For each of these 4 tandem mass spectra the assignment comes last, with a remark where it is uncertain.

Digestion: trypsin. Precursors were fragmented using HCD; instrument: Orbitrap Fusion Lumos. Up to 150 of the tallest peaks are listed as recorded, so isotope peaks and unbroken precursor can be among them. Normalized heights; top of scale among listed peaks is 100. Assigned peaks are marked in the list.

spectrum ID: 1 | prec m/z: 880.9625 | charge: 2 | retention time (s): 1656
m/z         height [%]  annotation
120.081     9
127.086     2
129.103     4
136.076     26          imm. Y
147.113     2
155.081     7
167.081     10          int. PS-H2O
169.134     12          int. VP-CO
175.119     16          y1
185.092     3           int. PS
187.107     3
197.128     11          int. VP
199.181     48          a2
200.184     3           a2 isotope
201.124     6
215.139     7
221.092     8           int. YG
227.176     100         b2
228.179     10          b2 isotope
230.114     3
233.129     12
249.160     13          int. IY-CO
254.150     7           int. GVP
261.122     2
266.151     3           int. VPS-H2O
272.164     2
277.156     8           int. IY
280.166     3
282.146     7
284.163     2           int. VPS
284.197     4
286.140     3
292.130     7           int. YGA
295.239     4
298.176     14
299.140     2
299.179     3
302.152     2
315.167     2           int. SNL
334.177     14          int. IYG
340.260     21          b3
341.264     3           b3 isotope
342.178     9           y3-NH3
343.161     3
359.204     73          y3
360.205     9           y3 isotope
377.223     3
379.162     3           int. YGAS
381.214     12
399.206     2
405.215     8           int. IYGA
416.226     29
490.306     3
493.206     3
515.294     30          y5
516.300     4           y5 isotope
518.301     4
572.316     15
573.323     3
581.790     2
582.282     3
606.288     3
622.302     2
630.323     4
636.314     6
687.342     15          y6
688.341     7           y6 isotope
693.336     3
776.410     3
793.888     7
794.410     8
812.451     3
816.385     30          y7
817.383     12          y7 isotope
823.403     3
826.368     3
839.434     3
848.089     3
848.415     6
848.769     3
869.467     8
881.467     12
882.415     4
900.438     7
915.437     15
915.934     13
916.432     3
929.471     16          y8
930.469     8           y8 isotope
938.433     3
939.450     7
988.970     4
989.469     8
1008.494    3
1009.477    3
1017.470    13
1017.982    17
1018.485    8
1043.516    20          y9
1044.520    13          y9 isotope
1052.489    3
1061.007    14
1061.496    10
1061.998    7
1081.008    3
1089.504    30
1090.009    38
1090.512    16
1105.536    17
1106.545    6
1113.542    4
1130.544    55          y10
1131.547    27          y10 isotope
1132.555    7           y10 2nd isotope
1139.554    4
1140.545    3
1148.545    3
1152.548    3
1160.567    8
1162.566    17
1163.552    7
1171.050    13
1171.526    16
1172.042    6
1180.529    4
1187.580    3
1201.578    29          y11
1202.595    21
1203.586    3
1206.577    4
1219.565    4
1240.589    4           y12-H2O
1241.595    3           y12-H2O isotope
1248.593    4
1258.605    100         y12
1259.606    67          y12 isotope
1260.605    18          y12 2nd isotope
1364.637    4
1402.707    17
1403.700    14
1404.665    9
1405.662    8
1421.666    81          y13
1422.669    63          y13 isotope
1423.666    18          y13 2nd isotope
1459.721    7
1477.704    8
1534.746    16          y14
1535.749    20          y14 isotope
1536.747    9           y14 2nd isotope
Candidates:
1) LLIYGASNLED(cam)GVPSR	55%

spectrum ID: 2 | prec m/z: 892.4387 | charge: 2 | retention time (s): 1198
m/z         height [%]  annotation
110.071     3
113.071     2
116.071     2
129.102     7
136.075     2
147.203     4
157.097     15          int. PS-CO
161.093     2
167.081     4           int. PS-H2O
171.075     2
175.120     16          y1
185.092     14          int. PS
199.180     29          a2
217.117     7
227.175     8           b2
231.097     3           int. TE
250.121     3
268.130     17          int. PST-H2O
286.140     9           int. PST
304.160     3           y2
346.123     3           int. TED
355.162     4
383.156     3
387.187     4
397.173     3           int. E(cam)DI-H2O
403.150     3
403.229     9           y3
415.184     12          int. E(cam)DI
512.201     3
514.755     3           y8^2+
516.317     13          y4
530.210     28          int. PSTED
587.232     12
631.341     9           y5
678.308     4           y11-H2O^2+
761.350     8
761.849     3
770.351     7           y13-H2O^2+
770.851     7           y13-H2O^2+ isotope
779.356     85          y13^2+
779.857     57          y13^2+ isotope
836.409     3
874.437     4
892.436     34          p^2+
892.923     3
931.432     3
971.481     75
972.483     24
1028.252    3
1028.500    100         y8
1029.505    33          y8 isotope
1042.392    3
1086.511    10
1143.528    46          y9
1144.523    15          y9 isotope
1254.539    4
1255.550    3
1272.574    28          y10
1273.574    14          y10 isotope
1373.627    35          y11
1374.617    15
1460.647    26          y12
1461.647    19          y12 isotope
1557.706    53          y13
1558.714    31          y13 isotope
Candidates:
1) IIPSTEDPNE(cam)DIVER	60%
2) IIPSTED(cam)PNEDIVER	10%

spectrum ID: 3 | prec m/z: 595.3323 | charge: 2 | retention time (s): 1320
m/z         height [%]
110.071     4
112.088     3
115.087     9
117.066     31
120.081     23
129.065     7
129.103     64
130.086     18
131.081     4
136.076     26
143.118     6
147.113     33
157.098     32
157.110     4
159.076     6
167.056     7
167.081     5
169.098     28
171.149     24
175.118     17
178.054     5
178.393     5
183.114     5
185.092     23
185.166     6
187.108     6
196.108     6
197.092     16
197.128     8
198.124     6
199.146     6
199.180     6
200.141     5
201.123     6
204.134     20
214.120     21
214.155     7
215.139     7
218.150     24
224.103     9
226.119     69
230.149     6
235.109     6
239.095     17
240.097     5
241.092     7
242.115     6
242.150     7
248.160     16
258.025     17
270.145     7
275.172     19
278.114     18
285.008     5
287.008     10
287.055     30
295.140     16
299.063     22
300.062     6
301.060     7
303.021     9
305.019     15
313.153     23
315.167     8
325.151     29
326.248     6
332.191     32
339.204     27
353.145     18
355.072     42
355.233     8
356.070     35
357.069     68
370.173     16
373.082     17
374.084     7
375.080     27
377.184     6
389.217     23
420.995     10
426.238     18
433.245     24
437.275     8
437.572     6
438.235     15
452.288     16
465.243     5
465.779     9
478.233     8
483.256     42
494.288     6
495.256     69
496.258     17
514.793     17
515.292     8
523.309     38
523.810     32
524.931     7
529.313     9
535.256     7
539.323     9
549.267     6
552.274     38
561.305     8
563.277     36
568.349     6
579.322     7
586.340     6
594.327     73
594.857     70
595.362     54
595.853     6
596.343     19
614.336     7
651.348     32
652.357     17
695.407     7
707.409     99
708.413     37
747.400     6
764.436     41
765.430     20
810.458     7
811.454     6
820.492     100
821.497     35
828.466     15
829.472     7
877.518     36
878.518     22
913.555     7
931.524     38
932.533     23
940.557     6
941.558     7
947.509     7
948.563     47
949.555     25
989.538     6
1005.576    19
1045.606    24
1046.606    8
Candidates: unassigned

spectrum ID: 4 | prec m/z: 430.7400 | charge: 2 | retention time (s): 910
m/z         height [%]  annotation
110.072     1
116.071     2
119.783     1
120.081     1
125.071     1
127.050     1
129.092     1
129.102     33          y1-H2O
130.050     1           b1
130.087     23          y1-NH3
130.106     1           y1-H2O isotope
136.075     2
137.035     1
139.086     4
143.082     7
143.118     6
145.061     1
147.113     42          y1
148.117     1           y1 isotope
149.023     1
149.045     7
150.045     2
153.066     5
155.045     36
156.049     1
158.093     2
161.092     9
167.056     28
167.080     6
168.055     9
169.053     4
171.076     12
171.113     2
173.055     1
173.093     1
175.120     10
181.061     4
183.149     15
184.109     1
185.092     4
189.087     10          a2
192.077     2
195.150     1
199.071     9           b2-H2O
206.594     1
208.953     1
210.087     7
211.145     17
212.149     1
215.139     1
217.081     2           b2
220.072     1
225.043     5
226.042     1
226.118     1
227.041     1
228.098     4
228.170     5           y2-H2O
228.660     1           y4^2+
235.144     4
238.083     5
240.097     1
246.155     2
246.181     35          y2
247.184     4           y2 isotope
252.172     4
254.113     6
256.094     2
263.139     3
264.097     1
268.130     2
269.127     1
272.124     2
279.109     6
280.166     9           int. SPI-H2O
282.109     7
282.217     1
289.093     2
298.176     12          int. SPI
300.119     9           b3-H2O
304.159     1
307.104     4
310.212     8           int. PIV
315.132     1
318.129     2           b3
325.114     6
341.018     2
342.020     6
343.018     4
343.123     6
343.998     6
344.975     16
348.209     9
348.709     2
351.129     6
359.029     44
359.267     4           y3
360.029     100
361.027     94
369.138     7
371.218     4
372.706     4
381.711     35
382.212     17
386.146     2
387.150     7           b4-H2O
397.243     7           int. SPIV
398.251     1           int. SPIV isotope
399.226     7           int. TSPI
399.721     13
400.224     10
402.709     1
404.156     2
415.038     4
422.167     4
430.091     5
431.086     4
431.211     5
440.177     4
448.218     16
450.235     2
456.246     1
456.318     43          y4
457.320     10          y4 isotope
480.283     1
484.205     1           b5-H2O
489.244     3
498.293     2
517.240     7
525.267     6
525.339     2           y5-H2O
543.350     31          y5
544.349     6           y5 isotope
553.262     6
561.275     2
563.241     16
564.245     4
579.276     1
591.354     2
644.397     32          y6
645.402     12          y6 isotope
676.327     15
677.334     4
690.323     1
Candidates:
1) (fo)-TSTSPIVK	85%
Calculated mass: 859.4651 Da | Bonds covered: 7 of 7